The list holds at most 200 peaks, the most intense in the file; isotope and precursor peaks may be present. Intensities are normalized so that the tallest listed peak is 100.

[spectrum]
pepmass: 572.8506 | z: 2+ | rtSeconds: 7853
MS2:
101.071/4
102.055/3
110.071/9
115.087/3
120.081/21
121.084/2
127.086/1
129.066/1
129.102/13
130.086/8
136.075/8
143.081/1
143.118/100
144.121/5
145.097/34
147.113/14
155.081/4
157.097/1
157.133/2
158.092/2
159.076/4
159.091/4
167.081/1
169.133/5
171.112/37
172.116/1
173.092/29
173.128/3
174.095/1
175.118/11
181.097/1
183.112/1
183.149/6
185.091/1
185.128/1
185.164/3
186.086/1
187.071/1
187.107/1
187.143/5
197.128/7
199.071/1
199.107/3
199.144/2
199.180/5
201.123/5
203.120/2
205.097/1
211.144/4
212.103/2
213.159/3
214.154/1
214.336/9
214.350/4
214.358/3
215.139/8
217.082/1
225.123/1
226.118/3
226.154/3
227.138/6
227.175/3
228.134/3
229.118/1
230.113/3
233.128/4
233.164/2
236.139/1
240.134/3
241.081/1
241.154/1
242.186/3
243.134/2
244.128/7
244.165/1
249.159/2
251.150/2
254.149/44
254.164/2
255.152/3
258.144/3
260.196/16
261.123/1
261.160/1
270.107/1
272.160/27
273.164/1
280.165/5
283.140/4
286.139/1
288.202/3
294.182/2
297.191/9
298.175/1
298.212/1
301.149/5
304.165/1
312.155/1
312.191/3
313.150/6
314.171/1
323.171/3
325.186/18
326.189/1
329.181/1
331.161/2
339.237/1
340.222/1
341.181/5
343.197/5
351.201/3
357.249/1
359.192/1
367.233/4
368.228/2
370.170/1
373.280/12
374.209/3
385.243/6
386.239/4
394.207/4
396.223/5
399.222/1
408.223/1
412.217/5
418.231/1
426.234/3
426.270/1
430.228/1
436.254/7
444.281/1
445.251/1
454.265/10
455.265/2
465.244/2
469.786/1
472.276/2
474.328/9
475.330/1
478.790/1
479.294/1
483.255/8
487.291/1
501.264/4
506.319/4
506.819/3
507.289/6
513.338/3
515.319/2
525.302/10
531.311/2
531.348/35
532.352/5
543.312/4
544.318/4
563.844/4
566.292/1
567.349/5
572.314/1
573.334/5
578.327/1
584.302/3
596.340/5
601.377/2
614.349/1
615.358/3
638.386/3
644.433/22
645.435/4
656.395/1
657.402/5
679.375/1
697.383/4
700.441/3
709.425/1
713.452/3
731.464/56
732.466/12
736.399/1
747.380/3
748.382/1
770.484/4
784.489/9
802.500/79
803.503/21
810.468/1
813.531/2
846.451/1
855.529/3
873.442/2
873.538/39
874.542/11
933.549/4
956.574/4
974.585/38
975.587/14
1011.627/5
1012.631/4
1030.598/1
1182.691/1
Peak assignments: 147.113 (y1 +K), 260.196 (y2 +L), 373.280 (y3 +L), 474.328 (y4 +T), 531.348 (y5 +G), 644.433 (y6 +I), 731.464 (y7 +S), 802.500 (y8 +A), 873.538 (y9 +A), 974.585 (y10 +T), 171.112 (b2 +GI), 272.160 (b3 +T), 343.197 (b4 +A), 501.264 (b6 +AS), 614.349 (b7 +I), 129.102 (y1-H2O), 130.086 (y1-NH3), 242.186 (y2-H2O), 513.338 (y5-H2O), 713.452 (y7-H2O), 784.489 (y8-H2O), 855.529 (y9-H2O), 956.574 (y10-H2O), 478.790 (y10-H2O^2+), 254.149 (b3-H2O), 325.186 (b4-H2O), 396.223 (b5-H2O), 483.255 (b6-H2O), 596.340 (b7-H2O), 143.118 (a2), 244.165 (a3), 563.844 (precursor-H2O^2+), 115.087 (int AA-CO), 143.081 (int AA), 145.097 (int TA-CO), 155.081 (int TA-H2O), 159.076 (int AS), 173.092 (int TA), 173.128 (int SI-CO), 183.112 (int SI-H2O), 187.143 (int IT-CO), 197.128 (int IT-H2O), 199.180 (int LL-CO), 201.123 (int SI), 212.103 (int AAS-H2O), 215.139 (int IT), 226.118 (int TAA-H2O), 227.175 (int LL), 230.113 (int AAS), 240.134 (int SIG-H2O), 244.128 (int TAA), 258.144 (int SIG), 329.181 (int ASIG), 331.161 (int TAAS), 359.192 (int SIGT), 385.243 (int IGTL), 144.121 (a2 isotope), 172.116 (b2 isotope), 174.095 (int TA isotope), 255.152 (b3-H2O isotope), 273.164 (b3 isotope), 326.189 (b4-H2O isotope), 475.330 (y4 isotope), 479.294 (y10-H2O^2+ isotope), 532.352 (y5 isotope), 645.435 (y6 isotope), 732.466 (y7 isotope), 803.503 (y8 isotope), 874.542 (y9 isotope), 975.587 (y10 isotope)
Candidates, best first:
  GITAASIGTLLK | 80%
  GITAASIGTILK | 15%

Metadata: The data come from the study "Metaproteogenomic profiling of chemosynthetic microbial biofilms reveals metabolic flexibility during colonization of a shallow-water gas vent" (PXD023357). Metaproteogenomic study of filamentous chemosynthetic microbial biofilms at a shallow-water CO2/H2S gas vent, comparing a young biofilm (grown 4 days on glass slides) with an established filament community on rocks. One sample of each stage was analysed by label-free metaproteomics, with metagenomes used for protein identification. Proteins extracted in Laemmli buffer with DTT, sonication, 95 °C, then urea; SDS-PAGE in-gel tryptic digest; label-free nanoLC-MS/MS on C18 with Q Exactive HF, data-dependent top-20 HCD; X!Tandem search against metagenomes. Sample details: organism: microbial mat metagenome (Epsilon- and Gammaproteobacteria); material: filamentous microbial biofilm; setting: shallow-water marine gas vent, about 3 m depth; extract: total protein, Laemmli buffer and urea, in-gel trypsin digest; method: label-free nanoLC-MS/MS, C18, Q Exactive HF, data-dependent acquisition. Cleavage enzyme: trypsin.